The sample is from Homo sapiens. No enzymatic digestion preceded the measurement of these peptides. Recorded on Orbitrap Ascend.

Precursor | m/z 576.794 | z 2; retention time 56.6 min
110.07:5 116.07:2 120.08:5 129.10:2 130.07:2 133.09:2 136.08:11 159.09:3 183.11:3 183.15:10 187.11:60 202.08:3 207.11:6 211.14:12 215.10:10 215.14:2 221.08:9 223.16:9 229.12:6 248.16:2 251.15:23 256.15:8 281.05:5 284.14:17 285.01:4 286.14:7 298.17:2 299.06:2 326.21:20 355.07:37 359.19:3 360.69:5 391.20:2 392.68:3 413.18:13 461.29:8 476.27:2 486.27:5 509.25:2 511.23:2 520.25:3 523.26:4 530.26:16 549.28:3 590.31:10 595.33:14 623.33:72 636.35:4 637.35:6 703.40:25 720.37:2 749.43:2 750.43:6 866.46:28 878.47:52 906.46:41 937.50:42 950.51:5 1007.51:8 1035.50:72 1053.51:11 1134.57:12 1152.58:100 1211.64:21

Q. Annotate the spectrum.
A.
110.07,immonium H
159.09,immonium W
183.11,b2-H2O
229.12,y2-H2O
360.69,b6²⁺
413.18,int PWE
486.27,b4
509.25,b8-H2O²⁺
520.25,y8²⁺
530.26,y4
595.33,a5
623.33,b5
720.37,b6
878.47,a7
906.46,b7
1007.51,a8
1035.50,b8
1152.58,p

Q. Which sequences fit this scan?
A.
1) ISREHPWEV (prob. 99%)